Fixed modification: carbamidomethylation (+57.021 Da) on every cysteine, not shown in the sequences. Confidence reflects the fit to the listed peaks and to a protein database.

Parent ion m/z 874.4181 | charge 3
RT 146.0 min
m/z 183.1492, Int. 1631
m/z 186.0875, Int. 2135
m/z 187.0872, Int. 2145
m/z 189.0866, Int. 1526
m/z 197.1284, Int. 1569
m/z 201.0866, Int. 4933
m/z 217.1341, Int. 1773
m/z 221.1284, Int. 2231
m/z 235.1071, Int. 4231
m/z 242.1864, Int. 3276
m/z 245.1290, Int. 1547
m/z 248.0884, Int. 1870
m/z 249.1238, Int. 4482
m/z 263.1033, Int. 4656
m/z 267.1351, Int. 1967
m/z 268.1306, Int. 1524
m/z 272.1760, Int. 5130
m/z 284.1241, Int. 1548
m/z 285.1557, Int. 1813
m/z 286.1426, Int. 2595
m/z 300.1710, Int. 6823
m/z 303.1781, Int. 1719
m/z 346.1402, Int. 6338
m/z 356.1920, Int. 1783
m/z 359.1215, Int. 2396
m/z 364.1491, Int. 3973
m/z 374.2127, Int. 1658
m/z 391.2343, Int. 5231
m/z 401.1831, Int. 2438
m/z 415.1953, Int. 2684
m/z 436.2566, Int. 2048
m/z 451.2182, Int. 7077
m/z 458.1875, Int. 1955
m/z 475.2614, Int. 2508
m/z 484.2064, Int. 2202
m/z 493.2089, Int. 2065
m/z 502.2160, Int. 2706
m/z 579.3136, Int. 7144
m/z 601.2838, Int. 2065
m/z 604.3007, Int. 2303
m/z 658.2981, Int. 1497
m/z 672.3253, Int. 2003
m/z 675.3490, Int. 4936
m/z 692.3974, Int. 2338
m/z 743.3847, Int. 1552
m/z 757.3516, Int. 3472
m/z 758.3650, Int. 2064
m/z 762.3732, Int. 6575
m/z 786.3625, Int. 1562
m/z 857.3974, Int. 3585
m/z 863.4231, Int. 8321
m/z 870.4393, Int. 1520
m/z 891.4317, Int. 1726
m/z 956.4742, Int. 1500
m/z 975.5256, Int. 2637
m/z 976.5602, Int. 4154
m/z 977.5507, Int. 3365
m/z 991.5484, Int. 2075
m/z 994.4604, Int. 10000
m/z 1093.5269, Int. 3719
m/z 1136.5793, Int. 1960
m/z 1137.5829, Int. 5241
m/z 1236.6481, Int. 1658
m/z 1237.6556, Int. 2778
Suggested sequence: AEVSDVANAVLDGTDAVMTSAETAAGR 0.99
PTMs: none
Chemical formula: C106H177N31O44S
Monoisotopic mass: 2620.2286 Da
Precursor error: +1.5 ppm
Intensity explained: 34%
Bond coverage: 16 of 26
Protein match: Pyruvate kinase (pykA1, Q1LR38)
Residues: 297-323
Taxon: Cupriavidus metallidurans
Observed mass: 2620.232 Da
Assigned peaks:
- b2, 201.0866
- internal VAN, 285.1557
- y3, 303.1781
- internal VANA, 356.1920
- y4, 374.2127
- y5, 475.2614
- b5-H2O, 484.2064
- b5, 502.2160
- b6, 601.2838
- y6, 604.3007
- b7, 672.3253
- y7, 675.3490
- a8, 758.3650
- y8, 762.3732
- b8, 786.3625
- b9, 857.3974
- y9, 863.4231
- b10, 956.4742
- y10, 994.4604
- y11, 1093.5269

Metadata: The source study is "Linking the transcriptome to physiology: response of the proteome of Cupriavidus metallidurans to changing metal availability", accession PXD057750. The sample was obtained from Cupriavidus metallidurans CH34. Experimental condition: medium: Tris-buffered mineral salt medium with sodium gluconate. The protein sample was treated with trypsin for digestion. Fragmentation: HCD; instrument: Orbitrap Exploris 480.